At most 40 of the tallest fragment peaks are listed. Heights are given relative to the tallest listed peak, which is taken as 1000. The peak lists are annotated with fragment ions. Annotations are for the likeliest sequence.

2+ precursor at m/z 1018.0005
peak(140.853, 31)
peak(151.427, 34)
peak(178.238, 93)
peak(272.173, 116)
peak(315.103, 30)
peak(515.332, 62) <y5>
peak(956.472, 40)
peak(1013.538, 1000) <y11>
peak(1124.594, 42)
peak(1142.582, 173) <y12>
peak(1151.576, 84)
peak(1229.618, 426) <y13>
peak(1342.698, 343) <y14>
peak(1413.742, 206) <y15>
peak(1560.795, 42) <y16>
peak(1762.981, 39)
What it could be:
- GSLGC[Carbamidomethyl]FALSEPGAGTDVAGIR [probable, 90%]
PTMs: carbamidomethylation on C5
Chemical formula: C86H139N25O30S
Theoretical neutral mass: 2033.9840 Da
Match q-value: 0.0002
Protein: Short-chain specific acyl-CoA dehydrogenase, mitochondrial (LOC113494744, A0A7E5VL30)
Position in protein: 145-165
Protein's organism: Trichoplusia ni
Observed mass: 2033.986 Da

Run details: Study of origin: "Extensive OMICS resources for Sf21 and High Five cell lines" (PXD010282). Species listed for the study: Spodoptera frugiperda and Trichoplusia ni. The sample: strain: High Five; material: cells; extract: tryptic peptides, high pH reversed-phase prefractionated; method: MaxQuant Andromeda peak list, HCD FTMS. Digestion protease: trypsin. The software merged each recognised isotope cluster into one peak at charge 1.